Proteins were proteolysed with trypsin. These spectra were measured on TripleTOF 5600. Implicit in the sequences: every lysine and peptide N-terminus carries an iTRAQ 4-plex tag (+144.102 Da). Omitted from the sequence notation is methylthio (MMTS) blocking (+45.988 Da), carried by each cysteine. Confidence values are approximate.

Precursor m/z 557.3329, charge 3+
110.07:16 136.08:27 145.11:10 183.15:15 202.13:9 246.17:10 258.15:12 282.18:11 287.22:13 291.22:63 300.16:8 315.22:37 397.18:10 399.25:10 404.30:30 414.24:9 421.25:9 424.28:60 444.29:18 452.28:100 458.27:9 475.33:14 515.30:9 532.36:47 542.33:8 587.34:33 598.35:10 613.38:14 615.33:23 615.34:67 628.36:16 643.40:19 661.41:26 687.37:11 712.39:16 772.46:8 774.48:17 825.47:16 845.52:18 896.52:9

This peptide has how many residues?
It has 13 residues.

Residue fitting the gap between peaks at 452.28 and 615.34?
A gap of 163.06 fits tyrosine (Y), residue mass 163.06.

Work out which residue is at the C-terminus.
Lysine, K.

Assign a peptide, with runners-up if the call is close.
GLHYPIALEGALK (almost certain)

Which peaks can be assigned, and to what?
110.07,imm(H)
136.08,imm(Y)
145.11,tag ion
202.13,b1
282.18,internal-PIA
287.22,a2
291.22,y1
315.22,b2
404.30,y2
424.28,a3
452.28,b3
475.33,y3
532.36,y4
615.34,b4
643.40,y5-H2O
661.41,y5
712.39,b5
774.48,y6
825.47,b6
845.52,y7
896.52,b7

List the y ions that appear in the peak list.
y1, y2, y3, y4, y5, y6 and y7.